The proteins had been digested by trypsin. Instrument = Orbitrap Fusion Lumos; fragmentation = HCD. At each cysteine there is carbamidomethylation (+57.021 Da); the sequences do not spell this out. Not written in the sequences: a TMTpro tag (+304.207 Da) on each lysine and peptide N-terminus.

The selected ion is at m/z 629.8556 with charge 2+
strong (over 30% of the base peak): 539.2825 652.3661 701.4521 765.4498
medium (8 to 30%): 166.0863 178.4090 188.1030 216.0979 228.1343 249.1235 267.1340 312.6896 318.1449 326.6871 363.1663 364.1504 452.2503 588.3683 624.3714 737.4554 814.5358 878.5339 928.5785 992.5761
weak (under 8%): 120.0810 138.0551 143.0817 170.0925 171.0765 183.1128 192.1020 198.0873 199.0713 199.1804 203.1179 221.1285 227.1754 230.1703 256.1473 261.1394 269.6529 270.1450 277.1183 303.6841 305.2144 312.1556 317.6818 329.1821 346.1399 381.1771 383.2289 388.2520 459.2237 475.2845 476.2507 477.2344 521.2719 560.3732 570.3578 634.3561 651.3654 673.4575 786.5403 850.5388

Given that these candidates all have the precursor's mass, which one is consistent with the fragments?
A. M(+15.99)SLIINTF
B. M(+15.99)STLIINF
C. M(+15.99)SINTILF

M(+15.99)SLIINTF, choice A. b and y ion matches: 9 for A, 3 for B and 4 for C.

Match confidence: 0.99
Peak labels: 120.08 imm(F), 166.09 y1, 188.10 int. NT-CO, 198.09 int. NT-H2O, 199.18 int. LI-CO, 216.10 int. NT, 227.18 int. LI, 228.13 int. IN, 249.12 y2-H2O, 267.13 y2, 305.21 cleaved tag, 329.18 int. INT, 363.17 y3-H2O, 364.15 y3-NH3, 381.18 y3, 452.25 b1, 475.28 b2-CH4SO, 476.25 y4-H2O, 477.23 y4-NH3, 521.27 b2-H2O, 539.28 b2, 588.37 b3-CH4SO, 624.37 a3, 634.36 b3-H2O, 652.37 b3, 701.45 b4-CH4SO, 737.46 a4, 765.45 b4, 814.54 b5-CH4SO, 850.54 a5, 878.53 b5, 928.58 b6-CH4SO, 992.58 b6